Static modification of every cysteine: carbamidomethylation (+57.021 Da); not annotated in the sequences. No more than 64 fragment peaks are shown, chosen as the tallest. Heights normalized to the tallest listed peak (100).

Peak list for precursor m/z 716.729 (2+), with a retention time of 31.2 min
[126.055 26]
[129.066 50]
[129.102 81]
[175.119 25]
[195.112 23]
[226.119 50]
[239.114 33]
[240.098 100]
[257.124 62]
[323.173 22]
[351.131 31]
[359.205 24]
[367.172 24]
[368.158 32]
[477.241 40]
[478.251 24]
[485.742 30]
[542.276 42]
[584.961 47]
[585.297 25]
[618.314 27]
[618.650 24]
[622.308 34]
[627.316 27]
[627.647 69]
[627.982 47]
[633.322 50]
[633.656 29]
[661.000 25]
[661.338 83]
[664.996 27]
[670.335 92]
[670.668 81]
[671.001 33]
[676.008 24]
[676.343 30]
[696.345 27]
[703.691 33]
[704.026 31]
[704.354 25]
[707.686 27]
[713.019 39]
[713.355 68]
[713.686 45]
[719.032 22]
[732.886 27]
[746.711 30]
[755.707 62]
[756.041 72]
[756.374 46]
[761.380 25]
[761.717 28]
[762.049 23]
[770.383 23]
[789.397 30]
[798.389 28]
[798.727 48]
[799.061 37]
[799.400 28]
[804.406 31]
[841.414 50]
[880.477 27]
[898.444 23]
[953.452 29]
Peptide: unknown
Measured neutral mass: 1431.443 Da

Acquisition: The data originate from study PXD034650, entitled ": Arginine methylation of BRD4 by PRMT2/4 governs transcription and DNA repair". The sample derives from Homo sapiens. The study asks how PRMT2/4-mediated arginine methylation regulates BRD4 in transcription and DNA repair. Myc-BRD4 expressed in HEK293T cells was immunoprecipitated, gel-separated and digested to map arginine methylation sites by LC-MS/MS. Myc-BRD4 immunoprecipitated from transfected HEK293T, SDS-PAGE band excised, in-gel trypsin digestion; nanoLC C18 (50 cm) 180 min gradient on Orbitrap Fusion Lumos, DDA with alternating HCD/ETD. Experimental condition: strain: HEK293T; material: Myc-BRD4 immunoprecipitate gel band; genotype: overexpression of Myc-BRD4. Cleavage enzyme: trypsin. Instrument and fragmentation method: Orbitrap Fusion Lumos, HCD.